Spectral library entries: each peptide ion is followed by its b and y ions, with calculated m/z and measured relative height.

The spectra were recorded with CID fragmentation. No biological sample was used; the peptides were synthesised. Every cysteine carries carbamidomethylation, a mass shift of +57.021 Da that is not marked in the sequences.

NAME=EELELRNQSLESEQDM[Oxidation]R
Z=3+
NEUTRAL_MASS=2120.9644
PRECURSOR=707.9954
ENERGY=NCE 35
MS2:
- m/z 219.09 intensité 1 "y_3++"
- m/z 259.09 intensité 5 "b_2"
- m/z 283.12 intensité 2 "y_4++"
- m/z 322.15 intensité 17 "y_2"
- m/z 347.64 intensité 2 "y_5++"
- m/z 372.18 intensité 3 "b_3"
- m/z 391.16 intensité 14 "y_6++"
- m/z 437.18 intensité 24 "y_3"
- m/z 455.68 intensité 7 "y_7++"
- m/z 501.22 intensité 7 "b_4"
- m/z 506.76 intensité 5 "b_8++"
- m/z 512.22 intensité 14 "y_8++"
- m/z 550.27 intensité 13 "b_9++"
- m/z 555.74 intensité 5 "y_9++"
- m/z 565.24 intensité 50 "y_4"
- m/z 606.81 intensité 12 "b_10++"
- m/z 614.30 intensité 5 "b_5"
- m/z 619.77 intensité 3 "y_10++"
- m/z 671.34 intensité 28 "b_11++"
- m/z 676.79 intensité 9 "y_11++"
- m/z 694.28 intensité 28 "y_5"
- m/z 714.85 intensité 4 "b_12++"
- m/z 754.84 intensité 23 "y_12++"
- m/z 770.40 intensité 18 "b_6"
- m/z 779.37 intensité 16 "b_13++"
- m/z 781.31 intensité 100 "y_6"
- m/z 811.38 intensité 45 "y_13++"
- m/z 843.40 intensité 15 "b_14++"
- m/z 875.90 intensité 34 "y_14++"
- m/z 884.45 intensité 2 "b_7"
- m/z 900.92 intensité 17 "b_15++"
- m/z 910.36 intensité 81 "y_7"
- m/z 932.45 intensité 52 "y_15++"
- m/z 974.43 intensité 8 "b_16++"
- m/z 1012.51 intensité 4 "b_8"
- m/z 1023.44 intensité 18 "y_8"
- m/z 1099.54 intensité 6 "b_9"
- m/z 1110.47 intensité 12 "y_9"
- m/z 1212.62 intensité 5 "b_10"
- m/z 1238.53 intensité 1 "y_10"
- m/z 1341.66 intensité 3 "b_11"
- m/z 1352.57 intensité 1 "y_11"
- m/z 1428.70 intensité 1 "b_12"
- m/z 1557.74 intensité 1 "b_13"

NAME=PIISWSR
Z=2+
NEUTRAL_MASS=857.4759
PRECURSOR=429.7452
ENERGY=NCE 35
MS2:
- m/z 175.12 intensité 1 "y_1"
- m/z 211.14 intensité 32 "b_2"
- m/z 262.15 intensité 2 "y_2"
- m/z 268.13 intensité 1 "y_4++"
- m/z 324.23 intensité 10 "b_3"
- m/z 381.22 intensité 1 "y_6++"
- m/z 411.26 intensité 3 "b_4"
- m/z 448.23 intensité 6 "y_3"
- m/z 535.26 intensité 32 "y_4"
- m/z 597.34 intensité 1 "b_5"
- m/z 648.35 intensité 100 "y_5"
- m/z 684.37 intensité 1 "b_6"
- m/z 761.43 intensité 6 "y_6"

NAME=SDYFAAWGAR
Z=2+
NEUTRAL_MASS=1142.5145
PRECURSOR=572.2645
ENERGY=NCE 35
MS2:
- m/z 175.12 intensité 7 "y_1"
- m/z 203.07 intensité 5 "b_2"
- m/z 246.16 intensité 11 "y_2"
- m/z 303.18 intensité 66 "y_3"
- m/z 316.17 intensité 1 "y_6++"
- m/z 366.13 intensité 33 "b_3"
- m/z 389.70 intensité 1 "y_7++"
- m/z 471.24 intensité 46 "y_8++"
- m/z 489.26 intensité 84 "y_4"
- m/z 513.20 intensité 33 "b_4"
- m/z 528.75 intensité 1 "y_9++"
- m/z 560.29 intensité 79 "y_5"
- m/z 584.24 intensité 32 "b_5"
- m/z 631.33 intensité 100 "y_6"
- m/z 655.27 intensité 55 "b_6"
- m/z 778.40 intensité 67 "y_7"
- m/z 841.35 intensité 58 "b_7"
- m/z 898.37 intensité 15 "b_8"
- m/z 941.46 intensité 26 "y_8"
- m/z 969.41 intensité 15 "b_9"
- m/z 1056.49 intensité 1 "y_9"

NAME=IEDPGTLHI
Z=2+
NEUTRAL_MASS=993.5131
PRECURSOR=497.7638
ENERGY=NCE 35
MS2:
- m/z 242.15 intensité 1 "y_4++"
- m/z 243.13 intensité 46 "b_2"
- m/z 269.16 intensité 3 "y_2"
- m/z 319.19 intensité 2 "y_6++"
- m/z 358.16 intensité 45 "b_3"
- m/z 376.70 intensité 11 "y_7++"
- m/z 382.24 intensité 4 "y_3"
- m/z 432.22 intensité 11 "b_8++"
- m/z 441.22 intensité 6 "y_8++"
- m/z 455.21 intensité 1 "b_4"
- m/z 483.29 intensité 5 "y_4"
- m/z 512.24 intensité 1 "b_5"
- m/z 540.31 intensité 3 "y_5"
- m/z 613.28 intensité 2 "b_6"
- m/z 637.37 intensité 73 "y_6"
- m/z 726.37 intensité 2 "b_7"
- m/z 752.39 intensité 100 "y_7"
- m/z 863.43 intensité 2 "b_8"
- m/z 881.44 intensité 8 "y_8"

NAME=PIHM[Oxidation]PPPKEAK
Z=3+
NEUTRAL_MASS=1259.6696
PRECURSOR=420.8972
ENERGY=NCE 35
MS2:
- m/z 147.11 intensité 3 "y_1"
- m/z 174.10 intensité 1 "y_3++"
- m/z 174.61 intensité 1 "b_3++"
- m/z 211.14 intensité 9 "b_2"
- m/z 218.15 intensité 19 "y_2"
- m/z 248.12 intensité 1 "b_4++"
- m/z 286.67 intensité 1 "y_5++"
- m/z 296.65 intensité 1 "b_5++"
- m/z 345.18 intensité 1 "b_6++"
- m/z 347.19 intensité 1 "y_3"
- m/z 348.20 intensité 5 "b_3"
- m/z 383.73 intensité 4 "y_7++"
- m/z 393.70 intensité 5 "b_7++"
- m/z 457.24 intensité 16 "y_8++"
- m/z 457.75 intensité 16 "b_8++"
- m/z 475.29 intensité 3 "y_4"
- m/z 495.24 intensité 7 "b_4"
- m/z 522.27 intensité 40 "b_9++"
- m/z 525.77 intensité 100 "y_9++"
- m/z 557.79 intensité 8 "b_10++"
- m/z 572.34 intensité 2 "y_5"
- m/z 582.32 intensité 9 "y_10++"
- m/z 592.29 intensité 1 "b_5"
- m/z 669.39 intensité 2 "y_6"
- m/z 689.34 intensité 1 "b_6"
- m/z 766.45 intensité 8 "y_7"
- m/z 786.40 intensité 1 "b_7"
- m/z 913.48 intensité 1 "y_8"
- m/z 914.49 intensité 1 "b_8"

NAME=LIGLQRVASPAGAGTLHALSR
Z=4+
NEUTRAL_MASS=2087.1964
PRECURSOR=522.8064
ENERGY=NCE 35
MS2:
- m/z 175.12 intensité 1 "y_1"
- m/z 188.12 intensité 1 "y_3++"
- m/z 195.12 intensité 1 "y_5+++"
- m/z 227.18 intensité 53 "b_2"
- m/z 262.15 intensité 2 "y_2"
- m/z 266.49 intensité 1 "y_7+++"
- m/z 284.20 intensité 8 "b_3"
- m/z 285.50 intensité 2 "y_8+++"
- m/z 292.17 intensité 3 "y_5++"
- m/z 309.18 intensité 1 "y_9+++"
- m/z 328.19 intensité 1 "y_10+++"
- m/z 341.22 intensité 8 "b_6++"
- m/z 348.71 intensité 2 "y_6++"
- m/z 351.86 intensité 1 "y_11+++"
- m/z 375.24 intensité 4 "y_3"
- m/z 384.22 intensité 100 "y_12+++"
- m/z 390.76 intensité 15 "b_7++"
- m/z 397.28 intensité 6 "b_4"
- m/z 399.24 intensité 4 "y_7++"
- m/z 413.23 intensité 42 "y_13+++"
- m/z 426.28 intensité 29 "b_8++"
- m/z 427.75 intensité 9 "y_8++"
- m/z 436.91 intensité 1 "y_14+++"
- m/z 446.27 intensité 8 "y_4"
- m/z 463.26 intensité 4 "y_9++"
- m/z 469.79 intensité 45 "b_9++"
- m/z 469.93 intensité 45 "y_15+++"
- m/z 491.78 intensité 26 "y_10++"
- m/z 527.29 intensité 2 "y_11++"
- m/z 548.32 intensité 1 "b_17+++"
- m/z 553.84 intensité 10 "b_11++"
- m/z 564.65 intensité 59 "y_17+++"
- m/z 572.00 intensité 3 "b_18+++"
- m/z 575.82 intensité 96 "y_12++"
- m/z 582.35 intensité 2 "b_12++"
- m/z 583.33 intensité 12 "y_5"
- m/z 602.34 intensité 18 "y_18+++"
- m/z 609.69 intensité 5 "b_19+++"
- m/z 619.34 intensité 53 "y_13++"
- m/z 646.38 intensité 10 "b_14++"
- m/z 654.85 intensité 23 "y_14++"
- m/z 681.44 intensité 5 "b_6"
- m/z 696.42 intensité 4 "y_6"
- m/z 696.90 intensité 4 "b_15++"
- m/z 704.39 intensité 28 "y_15++"
- m/z 780.51 intensité 2 "b_7"
- m/z 782.44 intensité 1 "y_16++"
- m/z 797.46 intensité 1 "y_7"
- m/z 821.97 intensité 1 "b_17++"
- m/z 846.47 intensité 1 "y_17++"
- m/z 851.55 intensité 9 "b_8"
- m/z 854.48 intensité 3 "y_8"
- m/z 925.52 intensité 1 "y_9"
- m/z 938.58 intensité 15 "b_9"
- m/z 982.54 intensité 1 "y_10"
- m/z 1035.63 intensité 1 "b_10"
- m/z 1053.58 intensité 1 "y_11"
- m/z 1106.67 intensité 1 "b_11"
- m/z 1150.63 intensité 1 "y_12"
- m/z 1237.66 intensité 1 "y_13"
- m/z 1392.80 intensité 1 "b_15"

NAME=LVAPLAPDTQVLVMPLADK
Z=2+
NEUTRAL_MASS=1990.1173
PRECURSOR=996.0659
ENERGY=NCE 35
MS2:
- m/z 284.20 intensité 1 "b_3"
- m/z 333.18 intensité 1 "y_3"
- m/z 381.25 intensité 1 "b_4"
- m/z 446.26 intensité 1 "y_4"
- m/z 493.29 intensité 1 "y_9++"
- m/z 494.33 intensité 5 "b_5"
- m/z 543.31 intensité 18 "y_5"
- m/z 557.32 intensité 1 "y_10++"
- m/z 565.37 intensité 27 "b_6"
- m/z 662.42 intensité 1 "b_7"
- m/z 665.36 intensité 1 "y_12++"
- m/z 674.35 intensité 27 "y_6"
- m/z 713.88 intensité 5 "y_13++"
- m/z 749.40 intensité 6 "y_14++"
- m/z 773.42 intensité 6 "y_7"
- m/z 777.45 intensité 1 "b_8"
- m/z 805.94 intensité 1 "y_15++"
- m/z 878.50 intensité 1 "b_9"
- m/z 886.51 intensité 9 "y_8"
- m/z 939.52 intensité 1 "y_18++"
- m/z 985.58 intensité 2 "y_9"
- m/z 1006.56 intensité 1 "b_10"
- m/z 1105.63 intensité 5 "b_11"
- m/z 1113.63 intensité 2 "y_10"
- m/z 1214.68 intensité 4 "y_11"
- m/z 1218.71 intensité 4 "b_12"
- m/z 1317.78 intensité 15 "b_13"
- m/z 1329.71 intensité 1 "y_12"
- m/z 1426.76 intensité 100 "y_13"
- m/z 1448.82 intensité 12 "b_14"
- m/z 1497.80 intensité 12 "y_14"
- m/z 1545.87 intensité 1 "b_15"
- m/z 1610.88 intensité 1 "y_15"
- m/z 1658.95 intensité 1 "b_16"
- m/z 1707.93 intensité 3 "y_16"
- m/z 1729.99 intensité 1 "b_17"
- m/z 1778.97 intensité 1 "y_17"
- m/z 1845.02 intensité 1 "b_18"
- m/z 1878.04 intensité 1 "y_18"

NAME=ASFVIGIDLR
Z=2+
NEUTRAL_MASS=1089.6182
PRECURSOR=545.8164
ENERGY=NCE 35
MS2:
- m/z 159.08 intensité 1 "b_2"
- m/z 175.12 intensité 3 "y_1"
- m/z 287.17 intensité 1 "y_5++"
- m/z 288.20 intensité 20 "y_2"
- m/z 306.14 intensité 7 "b_3"
- m/z 393.25 intensité 1 "y_7++"
- m/z 403.23 intensité 24 "y_3"
- m/z 405.21 intensité 36 "b_4"
- m/z 466.78 intensité 23 "y_8++"
- m/z 510.30 intensité 4 "y_9++"
- m/z 516.31 intensité 18 "y_4"
- m/z 518.30 intensité 65 "b_5"
- m/z 573.34 intensité 100 "y_5"
- m/z 575.32 intensité 11 "b_6"
- m/z 686.42 intensité 53 "y_6"
- m/z 688.40 intensité 18 "b_7"
- m/z 785.49 intensité 13 "y_7"
- m/z 803.43 intensité 5 "b_8"
- m/z 916.51 intensité 4 "b_9"
- m/z 932.56 intensité 5 "y_8"
- m/z 1019.59 intensité 1 "y_9"

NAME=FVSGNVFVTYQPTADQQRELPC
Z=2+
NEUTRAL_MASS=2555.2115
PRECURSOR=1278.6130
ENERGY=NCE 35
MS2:
- m/z 389.19 intensité 1 "y_3"
- m/z 391.20 intensité 1 "b_4"
- m/z 505.24 intensité 2 "b_5"
- m/z 518.23 intensité 1 "y_4"
- m/z 604.31 intensité 8 "b_6"
- m/z 657.81 intensité 1 "y_11++"
- m/z 674.33 intensité 6 "y_5"
- m/z 751.38 intensité 6 "b_7"
- m/z 802.39 intensité 4 "y_6"
- m/z 803.37 intensité 2 "y_13++"
- m/z 850.45 intensité 13 "b_8"
- m/z 853.89 intensité 2 "y_14++"
- m/z 903.43 intensité 2 "y_15++"
- m/z 930.45 intensité 11 "y_7"
- m/z 951.49 intensité 7 "b_9"
- m/z 976.96 intensité 1 "y_16++"
- m/z 1026.50 intensité 1 "y_17++"
- m/z 1045.47 intensité 14 "y_8"
- m/z 1083.52 intensité 4 "y_18++"
- m/z 1112.03 intensité 4 "y_19++"
- m/z 1114.56 intensité 15 "b_10"
- m/z 1116.51 intensité 10 "y_9"
- m/z 1189.59 intensité 10 "b_21++"
- m/z 1205.08 intensité 6 "y_21++"
- m/z 1217.56 intensité 6 "y_10"
- m/z 1242.62 intensité 35 "b_11"
- m/z 1314.61 intensité 100 "y_11"
- m/z 1339.67 intensité 1 "b_12"
- m/z 1440.72 intensité 2 "b_13"
- m/z 1442.67 intensité 18 "y_12"
- m/z 1511.75 intensité 4 "b_14"
- m/z 1605.73 intensité 16 "y_13"
- m/z 1626.78 intensité 4 "b_15"
- m/z 1706.78 intensité 39 "y_14"
- m/z 1754.84 intensité 1 "b_16"
- m/z 1805.85 intensité 11 "y_15"
- m/z 1882.90 intensité 2 "b_17"
- m/z 1952.92 intensité 10 "y_16"